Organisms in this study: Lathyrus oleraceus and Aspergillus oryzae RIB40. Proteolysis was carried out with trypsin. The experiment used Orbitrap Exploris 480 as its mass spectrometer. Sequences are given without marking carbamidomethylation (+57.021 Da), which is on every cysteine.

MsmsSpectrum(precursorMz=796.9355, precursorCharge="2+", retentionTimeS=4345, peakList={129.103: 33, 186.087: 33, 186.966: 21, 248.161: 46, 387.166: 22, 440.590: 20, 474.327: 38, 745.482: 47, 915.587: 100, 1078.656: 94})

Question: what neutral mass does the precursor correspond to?
1591.856 Da, from (m/z − 1.00728) × 2.

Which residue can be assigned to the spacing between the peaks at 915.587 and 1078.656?
Delta = 163.069; match: tyrosine (Y) (residue mass 163.063).

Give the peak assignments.
y2 at 248.161, y4 at 474.327, y7 at 745.482, y9 at 915.587, y10 at 1078.656, b2 at 186.087, b4 at 387.166, y1-18 at 129.103

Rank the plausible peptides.
ANNSQYGLASILLTK, 99%

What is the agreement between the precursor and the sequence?
The error is -0.3 ppm, given a calculated m/z of 796.9358.

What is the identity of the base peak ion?
The annotation at m/z 915.587 is y9, which stands for the last 9 residues (GLASILLTK), charge 1+.

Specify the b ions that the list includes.
b2 and b4.